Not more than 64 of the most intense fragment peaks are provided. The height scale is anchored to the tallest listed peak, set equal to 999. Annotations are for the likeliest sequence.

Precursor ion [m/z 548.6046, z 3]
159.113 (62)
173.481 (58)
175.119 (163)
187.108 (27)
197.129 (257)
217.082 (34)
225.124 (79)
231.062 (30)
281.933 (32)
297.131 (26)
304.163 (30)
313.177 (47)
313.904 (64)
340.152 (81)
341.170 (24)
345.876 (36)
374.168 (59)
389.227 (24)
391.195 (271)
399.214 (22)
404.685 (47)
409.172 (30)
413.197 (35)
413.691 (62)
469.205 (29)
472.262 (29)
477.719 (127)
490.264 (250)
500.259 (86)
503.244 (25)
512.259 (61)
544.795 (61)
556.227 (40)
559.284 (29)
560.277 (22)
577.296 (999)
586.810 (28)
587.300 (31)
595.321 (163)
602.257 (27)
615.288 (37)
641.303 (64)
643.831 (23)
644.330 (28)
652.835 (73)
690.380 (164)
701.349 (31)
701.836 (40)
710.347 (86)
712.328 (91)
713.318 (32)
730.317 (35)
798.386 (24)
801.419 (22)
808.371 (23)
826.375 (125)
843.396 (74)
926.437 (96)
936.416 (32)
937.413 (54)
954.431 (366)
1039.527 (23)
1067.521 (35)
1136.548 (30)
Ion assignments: int(SV-CO) at 159.113 | y1 at 175.119 | int(SV) at 187.108 | a2 at 197.129 | int(DT) at 217.082 | b2 at 225.124 | int(DD) at 231.062 | y2 at 304.163 | b3 at 340.152 | y3-NH3 at 374.168 | y3 at 391.195 | int(RNQ) at 399.214 | b7-H2O(2+) at 404.685 | b7(2+) at 413.691 | b8-NH3(2+) at 469.205 | b8(2+) at 477.719 | y4 at 490.264 | int(TRNQ) at 500.259 | y9(2+) at 544.795 | b5 at 556.227 | y5-H2O at 559.284 | y5 at 577.296 | y10-NH3(2+) at 586.810 | y10(2+) at 595.321 | y11-H2O(2+) at 643.831 | y11-H2O(2+)+i at 644.330 | y11(2+) at 652.835 | y6 at 690.380 | y12-H2O(2+) at 701.349 | y12-NH3(2+) at 701.836 | y12(2+) at 710.347 | b6 at 712.328 | y7-NH3 at 801.419 | b7 at 826.375 | a8 at 926.437 | b8-H2O at 936.416 | b8-NH3 at 937.413 | b8 at 954.431 | a9 at 1039.527 | b9 at 1067.521
ID: [Gln->pyro-Glu]-QLDDTRNQLSVSER [99%]
Modifications: cyclisation to pyroglutamate on the N-terminus; Theoretical neutral mass: 1642.7911 Da; Precursor mass error: +0.5 ppm; Explained intensity: 83%; Cleavages seen: 12 of 13; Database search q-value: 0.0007; From protein: Paramyosin (MEDL_24660, A0A8S3RM96)

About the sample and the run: The sample under study is from Mytilus edulis. The digesting enzyme was trypsin. Measured on Orbitrap Fusion.